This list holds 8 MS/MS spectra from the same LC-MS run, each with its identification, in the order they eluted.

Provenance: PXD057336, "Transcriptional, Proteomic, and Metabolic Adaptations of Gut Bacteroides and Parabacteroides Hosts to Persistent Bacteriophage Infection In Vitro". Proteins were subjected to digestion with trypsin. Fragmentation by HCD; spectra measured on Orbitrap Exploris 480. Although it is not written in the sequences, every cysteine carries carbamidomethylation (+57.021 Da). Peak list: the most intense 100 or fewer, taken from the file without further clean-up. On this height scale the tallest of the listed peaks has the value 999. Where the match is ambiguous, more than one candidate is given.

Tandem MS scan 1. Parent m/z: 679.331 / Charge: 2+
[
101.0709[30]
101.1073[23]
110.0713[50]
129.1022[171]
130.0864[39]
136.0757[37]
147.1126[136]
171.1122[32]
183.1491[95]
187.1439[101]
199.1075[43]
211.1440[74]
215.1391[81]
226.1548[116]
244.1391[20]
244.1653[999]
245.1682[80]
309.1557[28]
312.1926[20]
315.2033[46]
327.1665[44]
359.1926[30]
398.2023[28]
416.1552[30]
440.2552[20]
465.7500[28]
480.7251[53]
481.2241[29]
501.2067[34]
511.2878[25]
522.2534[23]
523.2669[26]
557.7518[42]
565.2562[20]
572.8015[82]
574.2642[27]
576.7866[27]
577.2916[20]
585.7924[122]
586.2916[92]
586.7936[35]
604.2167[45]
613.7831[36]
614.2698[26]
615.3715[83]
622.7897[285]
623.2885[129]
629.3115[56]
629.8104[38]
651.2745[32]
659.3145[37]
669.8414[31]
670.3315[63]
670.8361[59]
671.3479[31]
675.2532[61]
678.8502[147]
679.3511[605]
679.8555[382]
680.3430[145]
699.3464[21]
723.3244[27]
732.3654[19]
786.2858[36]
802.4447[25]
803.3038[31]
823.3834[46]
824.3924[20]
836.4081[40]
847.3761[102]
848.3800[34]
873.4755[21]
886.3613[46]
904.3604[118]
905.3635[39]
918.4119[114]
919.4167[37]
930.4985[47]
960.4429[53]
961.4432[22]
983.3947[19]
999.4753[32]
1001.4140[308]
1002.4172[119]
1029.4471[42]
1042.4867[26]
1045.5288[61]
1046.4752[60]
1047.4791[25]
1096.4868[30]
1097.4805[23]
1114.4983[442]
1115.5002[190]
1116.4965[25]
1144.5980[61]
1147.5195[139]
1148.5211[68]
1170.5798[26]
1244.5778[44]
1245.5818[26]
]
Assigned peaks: 101.0709 -> imm. Q; 101.1073 -> imm. K; 110.0713 -> imm. H; 129.1022 -> y1-H2O; 130.0864 -> y1-NH3; 136.0757 -> imm. Y; 147.1126 -> y1; 171.1122 -> int PT-CO; 183.1491 -> a2; 199.1075 -> int PT; 211.1440 -> b2; 226.1548 -> y2-H2O; 244.1653 -> y2; 245.1682 -> y2 isotope; 309.1557 -> int PTQ-H2O; 312.1926 -> b3; 327.1665 -> int PTQ; 359.1926 -> y3; 398.2023 -> int PTQA; 416.1552 -> int HYD; 440.2552 -> b4; 511.2878 -> b5; 522.2534 -> y4; 557.7518 -> b10^2; 565.2562 -> y10-H2O^2; 574.2642 -> y10^2; 613.7831 -> y11-H2O^2; 622.7897 -> y11^2; 623.2885 -> y11^2 isotope; 659.3145 -> y5; 670.3315 -> precursor-H2O^2; 670.8361 -> precursor-H2O^2 isotope; 699.3464 -> b7; 836.4081 -> b8; 847.3761 -> y7; 848.3800 -> y7 isotope; 918.4119 -> y8; 919.4167 -> y8 isotope; 999.4753 -> b9; 1029.4471 -> y9-NH3; 1046.4752 -> y9; 1047.4791 -> y9 isotope; 1096.4868 -> b10-H2O; 1097.4805 -> b10-H2O isotope; 1114.4983 -> b10; 1115.5002 -> b10 isotope; 1116.4965 -> b10 2nd isotope; 1147.5195 -> y10; 1148.5211 -> y10 isotope; 1244.5778 -> y11; 1245.5818 -> y11 isotope
Peptide: IPTQAGMHYDPK, 99%
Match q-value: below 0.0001
Neutral mass: 1356.647 Da
Residues the ladder does not order: G6-M7
Probable second peptide in the scan: VSPLHTDEYPAK [z=2] - 315.2033 -> y3; 823.3834 -> y7; 960.4429 -> y8; 1042.4867 -> b9; 1170.5798 -> y10

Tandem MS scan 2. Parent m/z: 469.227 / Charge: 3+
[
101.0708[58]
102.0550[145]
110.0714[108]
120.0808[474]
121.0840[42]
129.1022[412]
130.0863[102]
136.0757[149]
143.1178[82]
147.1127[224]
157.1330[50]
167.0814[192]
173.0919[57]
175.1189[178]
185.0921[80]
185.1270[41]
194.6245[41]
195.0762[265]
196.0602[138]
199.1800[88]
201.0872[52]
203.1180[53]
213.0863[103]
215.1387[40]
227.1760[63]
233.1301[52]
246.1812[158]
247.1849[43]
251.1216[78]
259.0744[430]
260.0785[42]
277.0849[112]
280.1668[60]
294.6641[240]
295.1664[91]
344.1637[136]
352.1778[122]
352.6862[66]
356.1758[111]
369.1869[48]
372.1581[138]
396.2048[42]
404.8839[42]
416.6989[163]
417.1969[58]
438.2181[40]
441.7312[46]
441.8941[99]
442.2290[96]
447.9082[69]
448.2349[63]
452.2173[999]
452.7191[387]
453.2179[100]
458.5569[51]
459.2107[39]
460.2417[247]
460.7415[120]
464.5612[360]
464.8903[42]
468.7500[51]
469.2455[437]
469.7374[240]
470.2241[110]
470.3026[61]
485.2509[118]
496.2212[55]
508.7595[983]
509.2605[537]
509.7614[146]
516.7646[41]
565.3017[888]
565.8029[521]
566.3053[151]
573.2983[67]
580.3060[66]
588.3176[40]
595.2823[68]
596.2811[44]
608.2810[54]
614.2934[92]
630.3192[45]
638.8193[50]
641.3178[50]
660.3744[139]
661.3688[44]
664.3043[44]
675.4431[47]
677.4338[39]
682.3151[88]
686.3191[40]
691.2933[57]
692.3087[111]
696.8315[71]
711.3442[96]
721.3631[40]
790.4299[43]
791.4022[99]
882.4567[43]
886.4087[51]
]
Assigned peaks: 102.0550 -> a1; 157.1330 -> int LA-CO; 173.0919 -> int AE-CO; 175.1189 -> y1; 185.1270 -> int LA; 194.6245 -> y3^2; 199.1800 -> int IL-CO; 201.0872 -> int AE; 213.0863 -> b2-CH4SO; 227.1760 -> int IL; 259.0744 -> b2-H2O; 260.0785 -> b2-H2O isotope; 277.0849 -> b2; 294.6641 -> y5^2; 295.1664 -> y5^2 isotope; 352.1778 -> y6^2; 372.1581 -> b3-H2O; 416.6989 -> y7^2; 417.1969 -> y7^2 isotope; 452.2173 -> y8^2; 452.7191 -> y8^2 isotope; 453.2179 -> y8^2 2nd isotope; 508.7595 -> y9^2; 509.2605 -> y9^2 isotope; 509.7614 -> y9^2 2nd isotope; 565.3017 -> y10^2; 565.8029 -> y10^2 isotope; 566.3053 -> y10^2 2nd isotope; 588.3176 -> y5; 638.8193 -> y11^2; 686.3191 -> y6-NH3; 886.4087 -> y8-NH3
Peptide: EM(ox)ILAEDAEGRR, 99%
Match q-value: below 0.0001
Neutral mass: 1404.659 Da
Residues the ladder does not order: A8-E9, G10-R11

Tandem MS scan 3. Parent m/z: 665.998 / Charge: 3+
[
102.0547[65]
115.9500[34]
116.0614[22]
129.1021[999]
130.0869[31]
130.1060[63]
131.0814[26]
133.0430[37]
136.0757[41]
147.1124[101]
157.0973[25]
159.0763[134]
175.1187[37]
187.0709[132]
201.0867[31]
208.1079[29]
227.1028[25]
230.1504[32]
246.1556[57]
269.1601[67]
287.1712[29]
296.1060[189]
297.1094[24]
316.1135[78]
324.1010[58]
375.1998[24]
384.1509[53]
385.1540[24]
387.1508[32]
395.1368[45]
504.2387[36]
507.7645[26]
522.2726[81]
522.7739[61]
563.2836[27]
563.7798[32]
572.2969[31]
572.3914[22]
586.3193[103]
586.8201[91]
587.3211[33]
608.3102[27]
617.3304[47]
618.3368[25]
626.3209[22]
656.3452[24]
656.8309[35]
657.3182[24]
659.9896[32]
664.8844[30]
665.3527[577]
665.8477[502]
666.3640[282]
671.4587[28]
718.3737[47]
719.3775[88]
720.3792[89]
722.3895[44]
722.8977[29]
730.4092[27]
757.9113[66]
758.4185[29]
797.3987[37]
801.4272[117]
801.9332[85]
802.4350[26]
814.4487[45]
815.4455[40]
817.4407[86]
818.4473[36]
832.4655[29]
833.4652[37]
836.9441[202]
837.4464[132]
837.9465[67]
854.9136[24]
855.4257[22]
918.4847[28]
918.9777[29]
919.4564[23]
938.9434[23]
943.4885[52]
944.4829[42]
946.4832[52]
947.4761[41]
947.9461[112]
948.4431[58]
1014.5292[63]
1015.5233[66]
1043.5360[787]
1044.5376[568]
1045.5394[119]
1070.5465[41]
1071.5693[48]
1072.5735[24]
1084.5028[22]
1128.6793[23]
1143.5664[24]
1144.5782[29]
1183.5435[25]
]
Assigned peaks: 102.0547 -> imm. E; 129.1021 -> y1-H2O; 130.0869 -> y1-NH3; 130.1060 -> y1-H2O isotope; 133.0430 -> a1; 136.0757 -> imm. Y; 147.1124 -> y1; 296.1060 -> a2; 297.1094 -> a2 isotope; 324.1010 -> b2; 395.1368 -> b3; 572.3914 -> y5; 659.9896 -> precursor-H2O^3; 671.4587 -> y6; 722.3895 -> y13^2; 722.8977 -> y13^2 isotope; 757.9113 -> y14^2; 758.4185 -> y14^2 isotope; 801.4272 -> y15^2; 801.9332 -> y15^2 isotope; 802.4350 -> y15^2 2nd isotope; 836.9441 -> y16^2; 837.4464 -> y16^2 isotope; 837.9465 -> y16^2 2nd isotope; 918.4847 -> y17^2; 1128.6793 -> y10
Peptide: CYASADAEAEEKVVAVRK, 99%
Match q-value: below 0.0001
Neutral mass: 1994.972 Da
Residues the ladder does not order: D6-E8, A9-K12, V14-R17
Probable second peptide in the scan: GTKPESLIEEAR [z=2] - 159.0763 -> b2; 175.1187 -> y1; 246.1556 -> y2; 287.1712 -> b3; 375.1998 -> y3; 504.2387 -> y4; 730.4092 -> y6; 817.4407 -> y7; 946.4832 -> y8; 1043.5360 -> y9

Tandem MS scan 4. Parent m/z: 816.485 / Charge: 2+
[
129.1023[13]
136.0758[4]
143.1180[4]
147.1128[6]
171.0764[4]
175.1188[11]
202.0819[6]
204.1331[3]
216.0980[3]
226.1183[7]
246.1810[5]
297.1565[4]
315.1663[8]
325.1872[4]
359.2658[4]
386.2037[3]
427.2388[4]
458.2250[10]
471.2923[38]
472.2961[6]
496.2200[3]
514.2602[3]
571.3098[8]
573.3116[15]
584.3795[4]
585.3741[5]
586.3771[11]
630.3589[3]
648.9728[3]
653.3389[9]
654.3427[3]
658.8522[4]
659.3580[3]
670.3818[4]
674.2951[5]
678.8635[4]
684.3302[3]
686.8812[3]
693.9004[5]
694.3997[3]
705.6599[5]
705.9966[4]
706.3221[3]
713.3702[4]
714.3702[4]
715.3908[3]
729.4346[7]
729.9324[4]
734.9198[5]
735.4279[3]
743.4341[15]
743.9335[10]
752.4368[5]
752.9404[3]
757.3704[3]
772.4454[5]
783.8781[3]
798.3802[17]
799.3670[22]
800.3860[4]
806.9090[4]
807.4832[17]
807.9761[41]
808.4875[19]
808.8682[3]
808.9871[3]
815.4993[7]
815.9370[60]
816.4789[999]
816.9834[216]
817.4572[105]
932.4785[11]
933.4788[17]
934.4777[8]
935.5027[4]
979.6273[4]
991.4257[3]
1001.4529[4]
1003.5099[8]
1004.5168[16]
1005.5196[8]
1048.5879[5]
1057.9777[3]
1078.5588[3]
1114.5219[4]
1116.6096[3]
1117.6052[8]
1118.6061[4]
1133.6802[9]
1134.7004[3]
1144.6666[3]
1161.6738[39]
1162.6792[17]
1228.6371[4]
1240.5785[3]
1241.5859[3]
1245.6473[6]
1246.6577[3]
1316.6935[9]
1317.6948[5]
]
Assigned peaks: 129.1023 -> y1-H2O; 147.1128 -> y1; 246.1810 -> y2; 325.1872 -> int PQV; 427.2388 -> b4; 471.2923 -> y4; 472.2961 -> y4 isotope; 584.3795 -> y5; 653.3389 -> b6; 654.3427 -> b6 isotope; 693.9004 -> b13^2; 694.3997 -> b13^2 isotope; 734.9198 -> b14-NH3^2; 735.4279 -> b14-NH3^2 isotope; 743.4341 -> b14^2; 743.9335 -> b14^2 isotope; 807.4832 -> precursor-H2O^2; 807.9761 -> precursor-NH3^2; 816.4789 -> precursor^2; 816.9834 -> precursor^2 isotope; 935.5027 -> b9; 979.6273 -> y9; 1048.5879 -> b10; 1133.6802 -> a11; 1161.6738 -> b11; 1162.6792 -> b11 isotope
Peptide: QAARPEPGKLLPQVK, 99%
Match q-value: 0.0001
Neutral mass: 1630.955 Da
Residues the ladder does not order: Q1-R4, P5-E6, P7-K9, P12-Q13

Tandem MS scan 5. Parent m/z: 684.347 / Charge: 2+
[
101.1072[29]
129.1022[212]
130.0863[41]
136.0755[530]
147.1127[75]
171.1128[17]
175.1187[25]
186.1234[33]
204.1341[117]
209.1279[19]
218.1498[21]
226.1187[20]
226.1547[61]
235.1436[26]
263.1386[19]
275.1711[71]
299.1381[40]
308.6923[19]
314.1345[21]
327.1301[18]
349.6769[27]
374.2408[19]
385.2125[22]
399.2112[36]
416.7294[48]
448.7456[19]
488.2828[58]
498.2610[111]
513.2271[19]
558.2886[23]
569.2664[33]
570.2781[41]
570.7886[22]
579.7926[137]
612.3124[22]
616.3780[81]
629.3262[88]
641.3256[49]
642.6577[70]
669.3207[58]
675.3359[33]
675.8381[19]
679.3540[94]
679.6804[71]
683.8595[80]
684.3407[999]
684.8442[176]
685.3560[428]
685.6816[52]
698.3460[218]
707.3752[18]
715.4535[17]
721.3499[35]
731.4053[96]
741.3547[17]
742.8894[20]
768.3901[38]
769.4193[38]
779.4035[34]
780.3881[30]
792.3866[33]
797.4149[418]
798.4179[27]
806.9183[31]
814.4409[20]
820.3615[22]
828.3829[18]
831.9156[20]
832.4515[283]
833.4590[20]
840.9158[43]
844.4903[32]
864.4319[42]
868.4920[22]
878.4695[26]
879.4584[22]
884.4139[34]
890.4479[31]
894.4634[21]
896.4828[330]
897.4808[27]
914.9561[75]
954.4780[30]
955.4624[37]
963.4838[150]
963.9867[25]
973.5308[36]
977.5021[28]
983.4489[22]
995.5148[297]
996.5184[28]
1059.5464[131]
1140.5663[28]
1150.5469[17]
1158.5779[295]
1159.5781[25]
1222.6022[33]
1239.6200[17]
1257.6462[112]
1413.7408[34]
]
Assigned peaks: 101.1072 -> imm. K; 129.1022 -> y1-H2O; 130.0863 -> y1-NH3; 136.0755 -> imm. Y; 147.1127 -> y1; 218.1498 -> y2; 612.3124 -> y10^2; 616.3780 -> y5; 675.3359 -> precursor-H2O^2; 675.8381 -> precursor-H2O^2 isotope; 684.3407 -> precursor^2; 684.8442 -> precursor^2 isotope; 715.4535 -> y6; 844.4903 -> y7; 973.5308 -> y8; 1150.5469 -> b10
Peptide: SGSYEEVLREAK, 99%
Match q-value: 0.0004
Neutral mass: 1366.679 Da
Residues the ladder does not order: S1-G2, S3-Y4, L8-E10

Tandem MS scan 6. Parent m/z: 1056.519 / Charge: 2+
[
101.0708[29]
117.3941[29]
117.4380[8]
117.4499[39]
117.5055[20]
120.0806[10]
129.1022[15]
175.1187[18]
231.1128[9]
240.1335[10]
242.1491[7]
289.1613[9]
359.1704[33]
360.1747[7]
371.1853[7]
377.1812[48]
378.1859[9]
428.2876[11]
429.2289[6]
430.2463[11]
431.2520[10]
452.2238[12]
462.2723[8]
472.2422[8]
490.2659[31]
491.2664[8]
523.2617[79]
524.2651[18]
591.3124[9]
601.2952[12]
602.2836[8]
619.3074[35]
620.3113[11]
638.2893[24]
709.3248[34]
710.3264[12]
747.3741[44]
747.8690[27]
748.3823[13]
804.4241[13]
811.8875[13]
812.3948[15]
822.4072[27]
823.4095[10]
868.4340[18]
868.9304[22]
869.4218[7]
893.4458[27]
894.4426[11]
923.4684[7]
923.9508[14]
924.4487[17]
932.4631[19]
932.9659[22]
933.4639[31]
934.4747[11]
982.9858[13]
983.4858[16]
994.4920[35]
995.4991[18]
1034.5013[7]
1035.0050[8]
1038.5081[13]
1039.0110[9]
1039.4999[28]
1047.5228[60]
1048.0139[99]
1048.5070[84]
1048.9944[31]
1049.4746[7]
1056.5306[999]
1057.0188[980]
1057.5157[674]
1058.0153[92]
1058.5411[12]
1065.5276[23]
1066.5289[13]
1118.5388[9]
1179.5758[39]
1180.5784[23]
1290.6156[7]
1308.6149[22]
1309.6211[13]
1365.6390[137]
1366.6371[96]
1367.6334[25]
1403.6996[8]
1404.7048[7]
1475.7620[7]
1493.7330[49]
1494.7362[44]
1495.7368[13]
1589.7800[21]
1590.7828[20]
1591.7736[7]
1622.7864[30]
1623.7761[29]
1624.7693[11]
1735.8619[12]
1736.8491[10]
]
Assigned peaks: 101.0708 -> imm. Q; 120.0806 -> imm. F; 175.1187 -> y1; 231.1128 -> b2-H2O; 242.1491 -> int QL; 289.1613 -> y2; 359.1704 -> b3-H2O; 360.1747 -> b3-H2O isotope; 377.1812 -> b3; 378.1859 -> b3 isotope; 452.2238 -> y3; 462.2723 -> a4; 472.2422 -> int TQLE; 490.2659 -> b4; 491.2664 -> b4 isotope; 523.2617 -> y4; 524.2651 -> y4 isotope; 591.3124 -> a5; 601.2952 -> b5-H2O; 602.2836 -> b5-NH3; 619.3074 -> b5; 620.3113 -> b5 isotope; 638.2893 -> y5; 709.3248 -> y6; 710.3264 -> y6 isotope; 747.3741 -> y14^2; 747.8690 -> y14^2 isotope; 804.4241 -> b7; 811.8875 -> y15^2; 812.3948 -> y15^2 isotope; 822.4072 -> y7; 823.4095 -> y7 isotope; 868.4340 -> y16^2; 868.9304 -> y16^2 isotope; 893.4458 -> y8; 894.4426 -> y8 isotope; 923.9508 -> y17-NH3^2; 924.4487 -> y17-NH3^2 isotope; 932.4631 -> y17^2; 932.9659 -> y17^2 isotope; 933.4639 -> b8; 934.4747 -> b8 isotope; 982.9858 -> y18^2; 983.4858 -> y18^2 isotope; 994.4920 -> y9; 995.4991 -> y9 isotope; 1048.0139 -> precursor-NH3^2; 1048.5070 -> precursor-NH3^2 isotope; 1065.5276 -> y10; 1066.5289 -> y10 isotope; 1118.5388 -> b10; 1179.5758 -> y11; 1180.5784 -> y11 isotope; 1290.6156 -> b12; 1308.6149 -> y12; 1309.6211 -> y12 isotope; 1365.6390 -> y13; 1366.6371 -> y13 isotope; 1367.6334 -> y13 2nd isotope; 1403.6996 -> b13; 1404.7048 -> b13 isotope; 1493.7330 -> y14; 1494.7362 -> y14 isotope; 1495.7368 -> y14 2nd isotope; 1589.7800 -> b15; 1590.7828 -> b15 isotope; 1591.7736 -> b15 2nd isotope; 1622.7864 -> y15; 1623.7761 -> y15 isotope; 1624.7693 -> y15 2nd isotope; 1735.8619 -> y16
Peptide: FTQLEKGENATALADAYNR, 99%
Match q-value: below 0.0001
Neutral mass: 2111.023 Da
Residues the ladder does not order: none

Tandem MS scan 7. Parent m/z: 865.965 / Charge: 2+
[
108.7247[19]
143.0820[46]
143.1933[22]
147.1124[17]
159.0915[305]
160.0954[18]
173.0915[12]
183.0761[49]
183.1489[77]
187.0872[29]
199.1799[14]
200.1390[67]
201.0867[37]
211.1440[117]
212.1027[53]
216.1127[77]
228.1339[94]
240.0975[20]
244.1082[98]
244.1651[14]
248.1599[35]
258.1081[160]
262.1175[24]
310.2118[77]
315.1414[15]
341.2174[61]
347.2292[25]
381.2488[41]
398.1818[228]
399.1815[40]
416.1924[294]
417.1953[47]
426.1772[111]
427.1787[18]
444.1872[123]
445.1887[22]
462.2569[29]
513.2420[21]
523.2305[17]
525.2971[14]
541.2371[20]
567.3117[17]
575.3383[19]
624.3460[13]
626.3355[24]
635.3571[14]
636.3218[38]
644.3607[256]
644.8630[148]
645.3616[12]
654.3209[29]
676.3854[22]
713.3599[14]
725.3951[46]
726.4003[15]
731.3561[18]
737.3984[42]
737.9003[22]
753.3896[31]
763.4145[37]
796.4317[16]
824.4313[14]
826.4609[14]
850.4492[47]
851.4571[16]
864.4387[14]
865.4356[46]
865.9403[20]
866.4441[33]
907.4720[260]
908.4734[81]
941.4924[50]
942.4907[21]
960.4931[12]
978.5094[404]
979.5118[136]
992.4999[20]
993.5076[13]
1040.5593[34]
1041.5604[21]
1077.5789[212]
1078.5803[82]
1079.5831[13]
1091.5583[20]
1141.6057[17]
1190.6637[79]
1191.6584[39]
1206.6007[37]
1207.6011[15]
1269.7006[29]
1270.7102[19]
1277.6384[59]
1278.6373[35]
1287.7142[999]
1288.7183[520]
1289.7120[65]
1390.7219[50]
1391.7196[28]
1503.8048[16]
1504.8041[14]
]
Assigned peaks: 147.1124 -> y1; 200.1390 -> a2; 228.1339 -> b2; 244.1651 -> y2; 341.2174 -> b3; 992.4999 -> y8; 993.5076 -> y8 isotope; 1077.5789 -> b10-H2O; 1078.5803 -> b10-H2O isotope; 1079.5831 -> b10-H2O 2nd isotope; 1091.5583 -> y9; 1206.6007 -> y10; 1207.6011 -> y10 isotope; 1277.6384 -> y11; 1278.6373 -> y11 isotope; 1390.7219 -> y12; 1391.7196 -> y12 isotope; 1503.8048 -> y13; 1504.8041 -> y13 isotope
Peptide: NIIIADVQDIYTQPK, 90%
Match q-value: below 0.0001
Neutral mass: 1729.915 Da
Residues the ladder does not order: N1-I2, Q8-Q13
Probable second peptide in the scan: EAGWPLVAGSSTLDVTK [z=2] - 201.0867 -> b2; 248.1599 -> y2; 258.1081 -> b3; 347.2292 -> y3; 444.1872 -> b4; 462.2569 -> y4; 541.2371 -> b5; 575.3383 -> y5; 654.3209 -> b6; 676.3854 -> y6; 753.3896 -> b7; 763.4145 -> y7; 824.4313 -> b8; 850.4492 -> y8; 907.4720 -> y9; 978.5094 -> y10; 1190.6637 -> y12; 1287.7142 -> y13

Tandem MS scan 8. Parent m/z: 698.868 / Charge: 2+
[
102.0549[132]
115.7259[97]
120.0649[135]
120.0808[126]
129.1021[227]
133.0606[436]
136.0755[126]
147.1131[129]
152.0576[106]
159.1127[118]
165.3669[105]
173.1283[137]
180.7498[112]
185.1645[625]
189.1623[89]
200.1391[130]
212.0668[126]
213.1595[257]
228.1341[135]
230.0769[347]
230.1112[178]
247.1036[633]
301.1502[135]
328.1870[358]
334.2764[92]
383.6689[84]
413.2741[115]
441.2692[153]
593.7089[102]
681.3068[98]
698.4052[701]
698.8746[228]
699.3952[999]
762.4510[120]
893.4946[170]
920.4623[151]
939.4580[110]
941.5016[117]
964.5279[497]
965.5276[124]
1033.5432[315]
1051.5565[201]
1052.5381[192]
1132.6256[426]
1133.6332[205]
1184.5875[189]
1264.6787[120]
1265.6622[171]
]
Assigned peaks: 133.0606 -> y1; 185.1645 -> a2; 213.1595 -> b2; 230.0769 -> y2-NH3; 247.1036 -> y2; 301.1502 -> int SVN; 328.1870 -> b3; 413.2741 -> a4; 441.2692 -> b4; 762.4510 -> b7; 893.4946 -> b8; 964.5279 -> b9; 965.5276 -> b9 isotope; 1033.5432 -> b10-H2O; 1051.5565 -> b10; 1132.6256 -> b11-H2O; 1133.6332 -> b11-H2O isotope; 1264.6787 -> b12
Peptide: VLDLIAHMASVNN, 99%
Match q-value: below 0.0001
Protein: Glyceraldehyde-3-phosphate dehydrogenase (gap, A0AB37M4B0)
Organism: Bacteroides intestinalis
Neutral mass: 1395.721 Da
Residues the ladder does not order: V1-L2, I5-H7